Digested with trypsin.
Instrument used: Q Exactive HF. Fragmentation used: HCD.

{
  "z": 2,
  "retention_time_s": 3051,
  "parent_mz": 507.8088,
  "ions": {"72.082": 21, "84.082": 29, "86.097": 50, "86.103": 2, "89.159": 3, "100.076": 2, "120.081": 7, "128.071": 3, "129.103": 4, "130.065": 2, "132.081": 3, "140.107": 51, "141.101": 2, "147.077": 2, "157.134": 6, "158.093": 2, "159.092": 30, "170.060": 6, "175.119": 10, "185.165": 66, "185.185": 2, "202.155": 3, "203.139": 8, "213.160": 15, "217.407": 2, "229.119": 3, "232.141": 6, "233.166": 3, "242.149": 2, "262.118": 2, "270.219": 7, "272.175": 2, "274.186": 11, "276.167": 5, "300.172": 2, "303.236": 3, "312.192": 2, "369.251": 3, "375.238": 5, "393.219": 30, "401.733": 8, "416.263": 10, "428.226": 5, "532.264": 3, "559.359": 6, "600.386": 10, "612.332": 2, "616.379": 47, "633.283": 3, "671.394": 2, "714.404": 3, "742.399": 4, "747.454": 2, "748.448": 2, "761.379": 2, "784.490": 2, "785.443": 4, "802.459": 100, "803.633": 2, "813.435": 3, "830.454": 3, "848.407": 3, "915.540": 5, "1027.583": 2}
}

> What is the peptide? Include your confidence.
VIWGK[+56.0262]VTR (very likely, 90%)

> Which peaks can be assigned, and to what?
72.082 imm. V, 86.097 imm. L/I, 158.093 y1-NH3+, 159.092 imm. W, 175.119 y1+, 185.165 a2+, 213.160 b2+, 242.149 internal GK[+56.0262], 272.175 internal IW-CO, 276.167 y2+, 300.172 internal IW, 375.238 y3+, 393.219 y6-NH3++, 401.733 y6++, 559.359 y4+, 616.379 y5+, 802.459 y6+, 915.540 y7+

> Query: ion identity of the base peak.
The peak at m/z 802.459 belongs to y6+, i.e. the last 6 residues (WGKVTR), charge 1+.

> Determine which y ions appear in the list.
y1, y2, y3, y4, y5, y6 and y7.

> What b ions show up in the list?
b2.